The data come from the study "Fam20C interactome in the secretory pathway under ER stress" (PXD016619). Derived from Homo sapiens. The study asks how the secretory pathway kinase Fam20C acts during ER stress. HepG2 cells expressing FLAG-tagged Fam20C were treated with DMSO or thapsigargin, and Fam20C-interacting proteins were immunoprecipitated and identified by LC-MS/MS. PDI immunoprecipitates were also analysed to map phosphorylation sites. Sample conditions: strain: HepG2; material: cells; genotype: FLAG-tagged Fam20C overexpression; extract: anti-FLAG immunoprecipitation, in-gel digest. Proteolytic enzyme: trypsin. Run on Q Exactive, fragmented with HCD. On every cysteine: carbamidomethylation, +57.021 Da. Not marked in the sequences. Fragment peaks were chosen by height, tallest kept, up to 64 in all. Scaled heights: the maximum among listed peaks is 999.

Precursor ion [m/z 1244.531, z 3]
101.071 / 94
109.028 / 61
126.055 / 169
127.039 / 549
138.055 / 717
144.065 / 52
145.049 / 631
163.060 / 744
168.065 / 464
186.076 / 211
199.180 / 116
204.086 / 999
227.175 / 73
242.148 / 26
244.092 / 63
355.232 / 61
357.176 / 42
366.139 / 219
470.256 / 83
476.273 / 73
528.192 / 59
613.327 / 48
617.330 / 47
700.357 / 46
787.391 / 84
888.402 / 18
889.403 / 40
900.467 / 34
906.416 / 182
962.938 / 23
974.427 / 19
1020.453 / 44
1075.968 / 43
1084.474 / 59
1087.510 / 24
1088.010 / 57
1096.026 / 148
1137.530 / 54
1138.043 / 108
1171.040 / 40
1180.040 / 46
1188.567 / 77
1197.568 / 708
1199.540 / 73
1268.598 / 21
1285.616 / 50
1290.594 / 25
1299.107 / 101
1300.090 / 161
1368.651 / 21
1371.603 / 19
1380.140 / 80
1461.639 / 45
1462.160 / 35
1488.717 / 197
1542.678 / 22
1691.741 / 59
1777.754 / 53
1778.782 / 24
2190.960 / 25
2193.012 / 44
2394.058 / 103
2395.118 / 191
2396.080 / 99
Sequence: ILQDFSSDPSSN(+1540.53)LSSHSLEK
Probability: 0.90
Chemical formula: C151H243N27O81
Cleavages seen: 11 of 19
Species: Homo sapiens
Observed mass: 3730.571 Da
Residues the ladder does not order: S6-D8, S10-N12, S17-K20
Peak identities:
  101.071 Q immonium
  138.055 ox HexNAc fragment
  144.065 ox HexNAc fragment
  168.065 ox HexNAc-2H2O
  186.076 ox HexNAc-H2O
  199.180 a2
  204.086 ox HexNAc
  227.175 b2
  242.148 int(LQ)
  244.092 int(QD)
  355.232 b3
  357.176 int(LQD)
  366.139 ox HexHexNAc
  470.256 b4
  476.273 y4
  528.192 ox Hex2HexNAc
  613.327 y5
  617.330 b5
  700.357 y6
  787.391 y7
  888.402 b8-H2O
  889.403 b8-NH3
  900.467 y8
  906.416 b8
  974.427 y18-NH3++
  1096.026 Y0++
  1188.567 y11
  1197.568 Y1++
  1268.598 y12-NH3
  1285.616 y12
  1299.107 Y2++
  1380.140 Y3++